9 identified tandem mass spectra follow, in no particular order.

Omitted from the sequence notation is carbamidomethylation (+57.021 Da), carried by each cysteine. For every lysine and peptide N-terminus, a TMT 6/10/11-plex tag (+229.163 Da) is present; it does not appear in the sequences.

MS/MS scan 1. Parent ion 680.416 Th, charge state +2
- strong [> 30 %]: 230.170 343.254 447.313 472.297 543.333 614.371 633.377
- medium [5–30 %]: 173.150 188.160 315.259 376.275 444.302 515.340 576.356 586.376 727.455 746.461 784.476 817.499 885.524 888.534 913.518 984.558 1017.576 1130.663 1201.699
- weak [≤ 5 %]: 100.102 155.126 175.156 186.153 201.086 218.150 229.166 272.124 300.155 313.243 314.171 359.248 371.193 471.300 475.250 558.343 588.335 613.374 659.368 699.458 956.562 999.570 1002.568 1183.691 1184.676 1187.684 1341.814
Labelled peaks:
* 376.275 = y1
* 447.313 = y2
* 576.356 = y3
* 633.377 = y4
* 746.461 = y5
* 817.499 = y6
* 888.534 = y7
* 1017.576 = y8
* 343.254 = b1
* 472.297 = b2
* 543.333 = b3
* 614.371 = b4
* 727.455 = b5
* 784.476 = b6
* 913.518 = b7
* 984.558 = b8
* 359.248 = y1-NH3
* 558.343 = y3-H2O
* 999.570 = y8-H2O
* 315.259 = a1
* 444.302 = a2
* 515.340 = a3
* 586.376 = a4
* 699.458 = a5
* 885.524 = a7
* 956.562 = a8
* 201.086 = EA internal
* 272.124 = EAA internal
* 300.155 = LGE internal
* 371.193 = ALGE internal
* 230.170 = intact tag
Match: LEAALGEAK [99%]

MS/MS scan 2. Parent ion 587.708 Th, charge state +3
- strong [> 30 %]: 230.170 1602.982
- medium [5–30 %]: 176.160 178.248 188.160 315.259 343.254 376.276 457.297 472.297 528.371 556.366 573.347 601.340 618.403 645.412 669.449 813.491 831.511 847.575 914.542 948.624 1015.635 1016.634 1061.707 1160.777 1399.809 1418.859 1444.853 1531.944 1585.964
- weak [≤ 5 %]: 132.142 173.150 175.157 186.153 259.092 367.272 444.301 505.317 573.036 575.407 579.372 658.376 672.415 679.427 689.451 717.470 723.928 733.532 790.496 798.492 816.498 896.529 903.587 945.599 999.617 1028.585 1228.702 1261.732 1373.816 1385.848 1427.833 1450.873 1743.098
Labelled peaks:
* 376.276 = y1
* 733.532 = y2
* 367.272 = y2++
* 847.575 = y3
* 948.624 = y4
* 1061.707 = y5
* 1160.777 = y6
* 645.412 = y7++
* 1418.859 = y8
* 343.254 = b1
* 472.297 = b2
* 601.340 = b3
* 813.491 = b5
* 914.542 = b6
* 1028.585 = b7
* 1385.848 = b8
* 896.529 = b6-H2O
* 315.259 = a1
* 444.301 = a2
* 573.347 = a3
* 230.170 = intact tag
Match: LEEVLTNKK [99%]

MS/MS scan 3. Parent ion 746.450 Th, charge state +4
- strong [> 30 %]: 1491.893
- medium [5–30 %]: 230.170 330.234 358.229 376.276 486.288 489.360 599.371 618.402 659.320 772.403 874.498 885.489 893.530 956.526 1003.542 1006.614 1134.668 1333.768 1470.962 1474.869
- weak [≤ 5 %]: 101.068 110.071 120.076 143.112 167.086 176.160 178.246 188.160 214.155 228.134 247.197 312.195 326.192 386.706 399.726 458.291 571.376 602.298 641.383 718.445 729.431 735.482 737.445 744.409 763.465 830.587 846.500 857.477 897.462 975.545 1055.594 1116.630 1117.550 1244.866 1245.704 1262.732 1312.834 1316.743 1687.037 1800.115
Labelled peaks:
* 376.276 = y1
* 830.587 = y3
* 1244.866 = y5
* 1470.962 = y7
* 1687.037 = y9
* 1800.115 = y10
* 602.298 = b4
* 659.320 = b5
* 772.403 = b6
* 885.489 = b7
* 956.526 = b8
* 1055.594 = b9
* 744.409 = a6
* 1491.893 = parent++
* 641.383 = PEGK internal
* 230.170 = intact tag
Match: DAGEGLLAVQITDPEGKPKK [99%]

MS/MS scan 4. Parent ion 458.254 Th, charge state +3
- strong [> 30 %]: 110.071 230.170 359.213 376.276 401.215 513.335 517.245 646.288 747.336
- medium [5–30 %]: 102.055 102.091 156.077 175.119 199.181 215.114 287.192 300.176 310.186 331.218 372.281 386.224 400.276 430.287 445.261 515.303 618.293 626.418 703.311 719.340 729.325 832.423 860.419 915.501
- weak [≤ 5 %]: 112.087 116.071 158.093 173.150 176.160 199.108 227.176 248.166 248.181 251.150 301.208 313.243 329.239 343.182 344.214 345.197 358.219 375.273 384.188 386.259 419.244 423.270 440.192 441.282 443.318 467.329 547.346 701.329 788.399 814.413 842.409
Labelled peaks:
* 376.276 = y1
* 513.335 = y2
* 626.418 = y3
* 287.192 = b1
* 517.245 = b3
* 646.288 = b4
* 747.336 = b5
* 860.419 = b6
* 729.325 = b5-H2O
* 842.409 = b6-H2O
* 618.293 = a4
* 719.340 = a5
* 832.423 = a6
* 251.150 = LH internal
* 102.055 = Imm-E
* 110.071 = Imm-H
* 230.170 = intact tag
Match: GDDETLHK [99%]

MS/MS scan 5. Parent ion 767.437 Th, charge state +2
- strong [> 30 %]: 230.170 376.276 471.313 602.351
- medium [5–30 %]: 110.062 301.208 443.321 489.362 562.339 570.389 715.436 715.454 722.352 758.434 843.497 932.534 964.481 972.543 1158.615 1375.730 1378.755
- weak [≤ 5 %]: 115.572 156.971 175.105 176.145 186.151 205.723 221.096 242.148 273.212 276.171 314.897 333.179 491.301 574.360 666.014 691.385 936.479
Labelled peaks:
* 376.276 = y1
* 491.301 = y2
* 562.339 = y3
* 691.385 = y4
* 932.534 = y6
* 301.208 = b1
* 471.313 = b3
* 602.351 = b4
* 715.436 = b5
* 843.497 = b6
* 972.543 = b7
* 1158.615 = b9
* 273.212 = a1
* 443.321 = a3
* 574.360 = a4
* 758.434 = parent-H2O++
* 242.148 = LQ internal
* 230.170 = intact tag
Match: AGLMLQEADK [99%]

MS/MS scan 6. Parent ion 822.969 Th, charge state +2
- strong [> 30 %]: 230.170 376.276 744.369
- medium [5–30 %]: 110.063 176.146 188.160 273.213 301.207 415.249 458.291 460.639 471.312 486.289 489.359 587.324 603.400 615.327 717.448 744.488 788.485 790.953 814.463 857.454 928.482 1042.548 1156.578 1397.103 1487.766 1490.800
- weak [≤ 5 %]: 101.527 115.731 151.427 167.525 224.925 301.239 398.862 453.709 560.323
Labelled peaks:
* 376.276 = y1
* 489.359 = y2
* 603.400 = y3
* 717.448 = y4
* 788.485 = y5
* 301.207 = b1
* 415.249 = b2
* 486.289 = b3
* 615.327 = b4
* 744.369 = b5
* 857.454 = b6
* 928.482 = b7
* 1042.548 = b8
* 1156.578 = b9
* 273.213 = a1
* 458.291 = a3
* 814.463 = parent-NH3++
* 230.170 = intact tag
Match: ANAEELANNLK [99%]

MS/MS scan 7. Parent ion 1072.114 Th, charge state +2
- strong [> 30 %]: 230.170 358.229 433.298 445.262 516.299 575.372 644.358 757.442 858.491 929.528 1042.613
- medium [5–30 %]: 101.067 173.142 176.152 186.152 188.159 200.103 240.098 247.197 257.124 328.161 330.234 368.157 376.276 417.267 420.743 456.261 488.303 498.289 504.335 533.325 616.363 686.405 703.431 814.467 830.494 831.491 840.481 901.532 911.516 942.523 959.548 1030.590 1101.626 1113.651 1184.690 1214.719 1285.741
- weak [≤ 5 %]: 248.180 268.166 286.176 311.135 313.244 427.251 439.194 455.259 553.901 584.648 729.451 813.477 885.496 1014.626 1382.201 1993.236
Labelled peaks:
* 376.276 = y1
* 433.298 = y2
* 504.335 = y3
* 575.372 = y4
* 703.431 = y5
* 831.491 = y6
* 959.548 = y7
* 1030.590 = y8
* 1101.626 = y9
* 1214.719 = y10
* 1285.741 = y11
* 814.467 = y14++
* 358.229 = b1
* 445.262 = b2
* 516.299 = b3
* 644.358 = b4
* 757.442 = b5
* 858.491 = b6
* 929.528 = b7
* 1042.613 = b8
* 1113.651 = b9
* 1184.690 = b10
* 686.405 = y5-NH3
* 942.523 = y7-NH3
* 427.251 = b2-H2O
* 498.289 = b3-H2O
* 840.481 = b6-H2O
* 911.516 = b7-H2O
* 330.234 = a1
* 417.267 = a2
* 488.303 = a3
* 616.363 = a4
* 729.451 = a5
* 830.494 = a6
* 901.532 = a7
* 200.103 = AQ internal
* 257.124 = QQ internal
* 268.166 = LTA-H2O internal
* 286.176 = LTA internal
* 328.161 = AQQ internal
* 230.170 = intact tag
Match: QSAQLTALAAQQQAAGK [99%]

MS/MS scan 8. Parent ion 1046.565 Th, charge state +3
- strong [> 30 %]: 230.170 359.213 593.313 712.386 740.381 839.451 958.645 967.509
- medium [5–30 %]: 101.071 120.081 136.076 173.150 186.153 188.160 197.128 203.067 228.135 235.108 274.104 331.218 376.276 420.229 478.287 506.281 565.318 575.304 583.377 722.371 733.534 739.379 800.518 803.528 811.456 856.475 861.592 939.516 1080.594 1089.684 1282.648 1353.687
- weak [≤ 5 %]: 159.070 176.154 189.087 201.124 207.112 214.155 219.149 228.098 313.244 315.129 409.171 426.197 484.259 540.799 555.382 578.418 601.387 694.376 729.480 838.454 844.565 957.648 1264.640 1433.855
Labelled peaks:
* 376.276 = y1
* 733.534 = y2
* 861.592 = y3
* 958.645 = y4
* 1089.684 = y5
* 1433.855 = y9
* 359.213 = b1
* 506.281 = b2
* 593.313 = b3
* 740.381 = b4
* 839.451 = b5
* 967.509 = b6
* 1080.594 = b7
* 1282.648 = b9
* 1353.687 = b10
* 844.565 = y3-NH3
* 575.304 = b3-H2O
* 722.371 = b4-H2O
* 1264.640 = b9-H2O
* 331.218 = a1
* 478.287 = a2
* 565.318 = a3
* 712.386 = a4
* 811.456 = a5
* 939.516 = a6
* 189.087 = ST internal
* 201.124 = LS internal
* 203.067 = SD internal
* 207.112 = FS-CO internal
* 228.135 = VQ internal
* 235.108 = FS internal
* 274.104 = SDA internal
* 409.171 = YSTG internal
* 583.377 = PQK internal
* 101.071 = Imm-Q
* 120.081 = Imm-F
* 136.076 = Imm-Y
* 230.170 = intact tag
Match: EFSFVQLSDAYSTGSSLMPQKK [99%]

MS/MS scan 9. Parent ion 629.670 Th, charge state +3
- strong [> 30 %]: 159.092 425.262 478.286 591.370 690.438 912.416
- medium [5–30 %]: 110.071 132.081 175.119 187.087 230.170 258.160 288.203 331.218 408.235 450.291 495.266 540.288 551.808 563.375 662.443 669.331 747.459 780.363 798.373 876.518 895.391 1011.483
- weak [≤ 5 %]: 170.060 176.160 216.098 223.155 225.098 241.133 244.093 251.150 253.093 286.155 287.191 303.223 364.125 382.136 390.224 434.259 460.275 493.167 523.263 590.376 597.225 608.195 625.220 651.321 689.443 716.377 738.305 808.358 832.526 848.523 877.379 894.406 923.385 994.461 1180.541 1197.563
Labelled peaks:
* 175.119 = y1
* 288.203 = y2
* 425.262 = y3
* 540.288 = y4
* 669.331 = y5
* 798.373 = y6
* 912.416 = y7
* 1011.483 = y8
* 1197.563 = y9
* 331.218 = b1
* 478.286 = b2
* 591.370 = b3
* 690.438 = b4
* 876.518 = b5
* 408.235 = y3-NH3
* 523.263 = y4-NH3
* 651.321 = y5-H2O
* 780.363 = y6-H2O
* 894.406 = y7-H2O
* 895.391 = y7-NH3
* 994.461 = y8-NH3
* 1180.541 = y9-NH3
* 460.275 = b2-H2O
* 303.223 = a1
* 450.291 = a2
* 563.375 = a3
* 662.443 = a4
* 848.523 = a5
* 216.098 = NE-CO internal
* 223.155 = HL-CO internal
* 225.098 = DH-CO internal
* 244.093 = NE internal
* 251.150 = HL internal
* 253.093 = DH internal
* 258.160 = VW-CO internal
* 286.155 = VW internal
* 364.125 = EDH-H2O internal
* 382.136 = EDH internal
* 110.071 = Imm-H
* 159.092 = Imm-W
* 230.170 = intact tag
Match: TFLVWVNEEDHLR [99%]

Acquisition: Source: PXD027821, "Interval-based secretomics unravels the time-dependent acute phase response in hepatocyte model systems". The sample is from Homo sapiens. Digest: trypsin. The peptides were measured on Q Exactive.